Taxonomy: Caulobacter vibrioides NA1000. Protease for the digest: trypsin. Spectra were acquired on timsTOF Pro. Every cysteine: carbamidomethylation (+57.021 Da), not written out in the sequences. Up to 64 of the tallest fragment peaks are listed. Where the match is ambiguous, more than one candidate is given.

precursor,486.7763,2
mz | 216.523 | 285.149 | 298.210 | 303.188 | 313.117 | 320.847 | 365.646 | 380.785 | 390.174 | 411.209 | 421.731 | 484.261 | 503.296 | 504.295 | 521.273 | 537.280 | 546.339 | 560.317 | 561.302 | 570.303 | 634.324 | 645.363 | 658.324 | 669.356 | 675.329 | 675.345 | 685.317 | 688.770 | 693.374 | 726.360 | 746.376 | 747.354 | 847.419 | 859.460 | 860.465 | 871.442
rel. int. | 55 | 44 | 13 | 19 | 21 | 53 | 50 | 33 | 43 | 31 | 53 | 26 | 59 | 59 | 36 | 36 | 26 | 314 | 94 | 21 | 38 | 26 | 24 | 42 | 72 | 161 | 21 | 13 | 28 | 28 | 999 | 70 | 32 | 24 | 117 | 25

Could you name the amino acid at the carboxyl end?
That is arginine (R).

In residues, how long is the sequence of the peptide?
A total of 9 residues.

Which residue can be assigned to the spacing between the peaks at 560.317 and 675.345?
Taking the difference yields 115.028, in agreement with aspartate (D), residue mass 115.027.

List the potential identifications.
LLADGSLQR
Confidence: 99%
Runners-up: none close

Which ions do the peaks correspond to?
298.210 [b3], 503.296 [y4], 560.317 [y5], 658.324 [y6-NH3], 675.345 [y6], 746.376 [y7], 859.460 [y8]

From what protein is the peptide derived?
Bifunctional regulator KidO (kidO, A0A0H3CDS3), residues 172 to 180.

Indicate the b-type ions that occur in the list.
b3.

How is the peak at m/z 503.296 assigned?
m/z 503.296 is y4: the last 4 residues (SLQR), charge 1+.